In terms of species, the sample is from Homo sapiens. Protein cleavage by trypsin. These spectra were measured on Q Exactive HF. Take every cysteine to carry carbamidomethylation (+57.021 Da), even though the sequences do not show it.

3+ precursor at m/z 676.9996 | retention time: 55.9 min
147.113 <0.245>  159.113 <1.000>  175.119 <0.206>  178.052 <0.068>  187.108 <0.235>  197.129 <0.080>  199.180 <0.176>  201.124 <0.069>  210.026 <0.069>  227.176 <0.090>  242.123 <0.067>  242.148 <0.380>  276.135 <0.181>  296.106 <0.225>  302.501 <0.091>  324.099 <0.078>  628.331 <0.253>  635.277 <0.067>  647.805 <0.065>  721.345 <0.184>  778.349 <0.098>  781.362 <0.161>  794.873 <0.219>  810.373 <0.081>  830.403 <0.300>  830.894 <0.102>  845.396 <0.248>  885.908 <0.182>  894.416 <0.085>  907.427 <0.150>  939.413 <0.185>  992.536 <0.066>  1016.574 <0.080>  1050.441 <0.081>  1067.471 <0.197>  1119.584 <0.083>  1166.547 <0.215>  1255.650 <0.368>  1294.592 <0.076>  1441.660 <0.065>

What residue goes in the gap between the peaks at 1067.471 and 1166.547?
Observed difference: 99.076. Matching residue: valine (V). Residue mass: 99.068.

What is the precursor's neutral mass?
That works out to 2027.977 Da: (m/z − 1.00728) × 3.

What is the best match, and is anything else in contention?
- AGLQAFFQVQECNKSSSK (prob. 99%)

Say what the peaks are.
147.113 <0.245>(y1)  159.113 <1.000>(unassigned)  175.119 <0.206>(unassigned)  178.052 <0.068>(unassigned)  187.108 <0.235>(unassigned)  197.129 <0.080>(unassigned)  199.180 <0.176>(unassigned)  201.124 <0.069>(unassigned)  210.026 <0.069>(unassigned)  227.176 <0.090>(unassigned)  242.123 <0.067>(unassigned)  242.148 <0.380>(b3)  276.135 <0.181>(unassigned)  296.106 <0.225>(unassigned)  302.501 <0.091>(unassigned)  324.099 <0.078>(unassigned)  628.331 <0.253>(unassigned)  635.277 <0.067>(unassigned)  647.805 <0.065>(y11++)  721.345 <0.184>(y12++)  778.349 <0.098>(unassigned)  781.362 <0.161>(unassigned)  794.873 <0.219>(y13++)  810.373 <0.081>(y7)  830.403 <0.300>(y14++)  830.894 <0.102>(unassigned)  845.396 <0.248>(unassigned)  885.908 <0.182>(y15-NH3++)  894.416 <0.085>(y15++)  907.427 <0.150>(unassigned)  939.413 <0.185>(y8)  992.536 <0.066>(unassigned)  1016.574 <0.080>(unassigned)  1050.441 <0.081>(y9-NH3)  1067.471 <0.197>(y9)  1119.584 <0.083>(unassigned)  1166.547 <0.215>(y10)  1255.650 <0.368>(unassigned)  1294.592 <0.076>(y11)  1441.660 <0.065>(y12)

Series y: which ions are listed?
y1, y7, y8, y9, y10, y11, y12, y13, y14 and y15.

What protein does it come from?
Ceruloplasmin (CP, P00450), residues 346 to 363.

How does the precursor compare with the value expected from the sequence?
Error +1.7 ppm vs. calculated m/z 676.9984.